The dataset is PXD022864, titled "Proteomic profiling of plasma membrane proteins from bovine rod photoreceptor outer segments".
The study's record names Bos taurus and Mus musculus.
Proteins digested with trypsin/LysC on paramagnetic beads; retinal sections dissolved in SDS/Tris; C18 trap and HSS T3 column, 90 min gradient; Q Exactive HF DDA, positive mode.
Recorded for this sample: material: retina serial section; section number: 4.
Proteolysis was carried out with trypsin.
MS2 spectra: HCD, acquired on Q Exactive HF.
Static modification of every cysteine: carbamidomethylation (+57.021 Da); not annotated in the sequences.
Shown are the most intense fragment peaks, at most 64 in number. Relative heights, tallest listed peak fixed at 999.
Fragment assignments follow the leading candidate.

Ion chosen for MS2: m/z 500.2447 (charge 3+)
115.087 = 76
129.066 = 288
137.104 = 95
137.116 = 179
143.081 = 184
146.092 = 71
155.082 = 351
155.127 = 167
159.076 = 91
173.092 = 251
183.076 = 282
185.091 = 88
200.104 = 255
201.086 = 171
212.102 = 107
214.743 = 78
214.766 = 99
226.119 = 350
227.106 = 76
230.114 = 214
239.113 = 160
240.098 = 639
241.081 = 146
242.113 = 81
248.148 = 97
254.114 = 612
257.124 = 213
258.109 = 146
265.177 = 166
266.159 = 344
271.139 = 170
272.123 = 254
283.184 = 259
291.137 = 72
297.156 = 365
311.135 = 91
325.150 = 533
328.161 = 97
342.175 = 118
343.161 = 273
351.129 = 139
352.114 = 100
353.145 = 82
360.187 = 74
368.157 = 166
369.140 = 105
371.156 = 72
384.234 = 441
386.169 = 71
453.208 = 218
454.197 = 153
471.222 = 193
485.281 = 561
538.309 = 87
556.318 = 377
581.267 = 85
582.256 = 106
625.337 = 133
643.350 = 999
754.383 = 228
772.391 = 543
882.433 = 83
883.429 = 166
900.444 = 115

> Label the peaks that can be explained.
  643.350 y6
  240.098 internal QE-H2O
  254.114 b3-H2O
  485.281 y4
  772.391 y7
  325.150 b4-H2O
  384.234 y3
  556.318 y5
  266.159 y2-NH3
  183.076 b2-H2O
  343.161 b4
  283.184 y2
  200.104 internal AQ
  272.123 b3
  173.092 a2
  754.383 y7-H2O
  453.208 b5-H2O
  230.114 internal TQ
  257.124 internal QQ
  471.222 b5
  143.081 internal AA
  137.116 y1-H2O
  201.086 b2
  271.139 internal AAQ
  155.127 y1
  265.177 y2-H2O
  368.157 internal QQE-H2O
  883.429 y8-NH3
  454.197 b5-NH3
  258.109 internal QE
  625.337 y6-H2O
  342.175 internal AAAQ
  900.444 y8
  212.102 internal TQ-H2O
  582.256 b6-NH3
  328.161 internal AQQ
  159.076 internal SA
  538.309 y5-H2O
  581.267 b6-H2O
  882.433 y8-H2O
  115.087 internal AA-CO
  386.169 internal QQE

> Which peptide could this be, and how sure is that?
1. EAAAQQQESATTQK[Label:13C(6)15N(2)]: 99%

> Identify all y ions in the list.
y1, y2, y3, y4, y5, y6, y7 and y8.